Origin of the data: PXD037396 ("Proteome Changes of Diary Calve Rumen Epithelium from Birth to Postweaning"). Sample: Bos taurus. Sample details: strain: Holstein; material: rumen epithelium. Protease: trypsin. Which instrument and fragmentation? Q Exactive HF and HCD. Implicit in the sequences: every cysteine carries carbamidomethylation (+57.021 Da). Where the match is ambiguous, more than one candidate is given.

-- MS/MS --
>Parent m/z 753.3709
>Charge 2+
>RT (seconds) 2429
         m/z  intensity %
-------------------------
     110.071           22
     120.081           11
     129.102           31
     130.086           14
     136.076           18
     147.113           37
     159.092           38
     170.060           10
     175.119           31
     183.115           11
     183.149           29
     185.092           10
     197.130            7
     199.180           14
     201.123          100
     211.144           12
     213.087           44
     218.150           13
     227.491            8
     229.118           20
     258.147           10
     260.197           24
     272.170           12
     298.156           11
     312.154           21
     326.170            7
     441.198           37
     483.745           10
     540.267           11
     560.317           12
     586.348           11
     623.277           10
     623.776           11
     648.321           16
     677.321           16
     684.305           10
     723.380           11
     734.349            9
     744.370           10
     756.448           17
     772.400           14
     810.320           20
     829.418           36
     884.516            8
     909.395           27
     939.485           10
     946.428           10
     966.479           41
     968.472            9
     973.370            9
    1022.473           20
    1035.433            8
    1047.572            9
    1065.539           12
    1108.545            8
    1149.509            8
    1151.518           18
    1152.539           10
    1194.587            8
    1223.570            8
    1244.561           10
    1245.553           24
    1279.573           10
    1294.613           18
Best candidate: PDVEVHGPDWNLK
Assignment confidence: almost certain
Modified residues: none; Precursor error: -2.5 ppm; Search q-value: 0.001; Protein match: AHNAK nucleoprotein (AHNAK, A0A3Q1NE82); Neutral mass: 1504.727 Da; Cleavage: one end was not made by the enzyme
Peak annotations: imm. H at 110.071 | y1-H2O at 129.102 | y1-NH3 at 130.086 | y1 at 147.113 | imm. W at 159.092 | a2 at 185.092 | internal VE-CO at 201.123 | b2 at 213.087 | internal VE at 229.118 | y2 at 260.197 | b3 at 312.154 | b4 at 441.198 | y8^2+ at 483.745 | b5 at 540.267 | y4 at 560.317 | b11^2+ at 623.776 | b6 at 677.321 | b7 at 734.349 | precursor-H2O^2+ at 744.370 | y6 at 772.400 | y7 at 829.418 | b9 at 946.428 | y8 at 966.479 | y9 at 1065.539 | y10 at 1194.587